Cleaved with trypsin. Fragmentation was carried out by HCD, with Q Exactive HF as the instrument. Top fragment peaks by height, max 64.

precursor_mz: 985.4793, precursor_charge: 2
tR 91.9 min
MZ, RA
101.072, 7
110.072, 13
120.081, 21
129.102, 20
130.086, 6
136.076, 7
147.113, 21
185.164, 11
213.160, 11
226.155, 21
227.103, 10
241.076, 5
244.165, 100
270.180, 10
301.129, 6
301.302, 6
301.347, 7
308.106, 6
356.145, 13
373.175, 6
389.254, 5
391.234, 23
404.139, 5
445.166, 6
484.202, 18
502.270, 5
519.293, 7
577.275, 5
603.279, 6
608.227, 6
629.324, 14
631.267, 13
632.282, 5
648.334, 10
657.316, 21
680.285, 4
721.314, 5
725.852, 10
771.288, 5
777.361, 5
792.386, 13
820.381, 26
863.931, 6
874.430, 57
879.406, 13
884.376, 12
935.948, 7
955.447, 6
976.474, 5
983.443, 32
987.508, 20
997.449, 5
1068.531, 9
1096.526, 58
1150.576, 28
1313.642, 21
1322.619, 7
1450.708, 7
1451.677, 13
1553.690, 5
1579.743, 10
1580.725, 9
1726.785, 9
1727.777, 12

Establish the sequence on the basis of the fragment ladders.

Precursor: m/z 985.4793; charge: 2+; neutral mass: 1968.944 Da.

y series read C-terminus first; origin at water plus a proton (19.018):
y1 147.113: +128.095 = K
y2 244.165: +97.052 = P
y3 391.234: +147.069 = F
y4 519.293: +128.059 = Q
y5 648.334: +129.041 = E
y7 874.430: +226.096 = possibly E + P (order not shown)
y8 987.508: +113.078 = L/I
y9 1150.576: +163.068 = Y
y10 1313.642: +163.066 = Y
y11 1450.708: +137.066 = H
How far from the last y ion to MH+? 519.24 = a gap of unknown composition

The b ions, taken from the N-terminus, build up from a proton (1.007):
b2 213.160: +212.153 = possibly L/I + V (order not shown)
b3 270.180: +57.020 = G
b 657.316: +387.136 = a gap of unknown composition
b 820.381: +163.065 = Y
b 983.443: +163.062 = Y
b 1096.526: +113.083 = L/I
b 1322.619: +226.093 = possibly E + P (order not shown)
b 1451.677: +129.058 = E
b 1726.785: +275.108 = possibly F + Q, or M(+15.99) + Q (order not shown)
Subtract the last b ion from the whole peptide (MH+, less water): 225.16 = possibly K + P (order not shown)

Joining the ladders at b 270.180 and y 1450.708: 250.07 = possibly C + F (order not shown)

Result: [212.153]G[250.07]HYYL[226.093]EQFPK, incomplete where a mass is shown. L = Leu or Ile.

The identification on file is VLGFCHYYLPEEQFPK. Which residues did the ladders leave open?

212.153: VL, 212.152 by calculation
250.07: FC, 250.078 by calculation
226.093: PE, 226.095 by calculation
The whole peptide comes to 1968.944 Da, against 1968.944 measured.

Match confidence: 0.99
Assignments: 101.072 imm. Q; 110.072 imm. H; 120.081 imm. F; 129.102 y1-H2O; 130.086 y1-NH3; 136.076 imm. Y; 147.113 y1; 185.164 a2; 213.160 b2; 226.155 y2-H2O; 227.103 internal PE; 241.076 internal CH; 244.165 y2; 270.180 b3; 301.129 internal HY; 308.106 internal GFC; 356.145 internal PEE; 391.234 y3; 404.139 internal CHY; 445.166 internal GFCH; 484.202 internal PEEQ; 502.270 y4-NH3; 519.293 y4; 577.275 internal HYYL; 629.324 a6; 631.267 internal PEEQF; 648.334 y5; 657.316 b6; 725.852 y11++; 777.361 y12++; 792.386 a7; 820.381 b7; 874.430 y7; 879.406 y14++; 935.948 y15++; 955.447 a8; 976.474 prec-H2O++; 983.443 b8; 987.508 y8; 1068.531 a9; 1096.526 b9; 1150.576 y9; 1313.642 y10; 1322.619 b11; 1450.708 y11; 1451.677 b12; 1553.690 y12; 1726.785 b14; 1727.777 b14 isotope